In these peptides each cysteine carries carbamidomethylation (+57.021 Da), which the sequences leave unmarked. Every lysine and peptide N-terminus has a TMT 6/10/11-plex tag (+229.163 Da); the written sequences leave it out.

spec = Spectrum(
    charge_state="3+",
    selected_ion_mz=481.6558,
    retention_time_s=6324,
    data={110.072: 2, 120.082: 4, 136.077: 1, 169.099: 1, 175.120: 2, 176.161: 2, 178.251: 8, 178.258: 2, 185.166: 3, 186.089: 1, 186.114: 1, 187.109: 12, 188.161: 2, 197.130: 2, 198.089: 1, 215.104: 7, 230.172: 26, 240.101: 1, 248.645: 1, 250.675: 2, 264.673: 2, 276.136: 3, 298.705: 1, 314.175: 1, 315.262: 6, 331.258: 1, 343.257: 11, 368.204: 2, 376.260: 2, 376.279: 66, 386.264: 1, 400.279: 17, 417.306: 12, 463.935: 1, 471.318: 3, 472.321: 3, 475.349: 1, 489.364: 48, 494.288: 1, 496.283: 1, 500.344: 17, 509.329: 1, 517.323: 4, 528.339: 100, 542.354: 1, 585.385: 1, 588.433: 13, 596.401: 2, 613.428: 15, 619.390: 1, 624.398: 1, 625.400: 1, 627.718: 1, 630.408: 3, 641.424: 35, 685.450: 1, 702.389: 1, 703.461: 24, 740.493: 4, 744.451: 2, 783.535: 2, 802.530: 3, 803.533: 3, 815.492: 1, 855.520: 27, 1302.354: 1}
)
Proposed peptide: IGQIVDVIK - near certain
Modified residues: only the fixed ones; Calculated monoisotopic mass: 1441.9274 Da; Mass error: +12.6 ppm; Matched intensity: 82%; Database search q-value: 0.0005; Protein: Methyl-accepting chemotaxis sensory transducer (Dhaf_0686, B8FVW4); Position in protein: 241-249; Observed mass: 1441.946 Da
Fragment annotation: 186.089 -> int(GQ) | 187.109 -> int(VD-28) | 215.104 -> int(VD) | 230.172 -> cleaved tag | 314.175 -> int(VDV) | 315.262 -> a1 | 343.257 -> b1 | 376.279 -> y1 | 400.279 -> b2 | 489.364 -> y2 | 500.344 -> a3 | 528.339 -> b3 | 588.433 -> y3 | 613.428 -> a4 | 624.398 -> b4-17 | 641.424 -> b4 | 685.450 -> y4-18 | 703.461 -> y4 | 740.493 -> b5 | 802.530 -> y5 | 803.533 -> y5 iso1 | 855.520 -> b6

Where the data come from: organism=Desulfitobacterium hafniense DCB-2. The sample: strain: DCB-2; material: cells; extract: OFF-Gel peptide fraction; fraction: 05. Protease for the digest: trypsin. MS2 spectra: HCD, acquired on Orbitrap Fusion Lumos.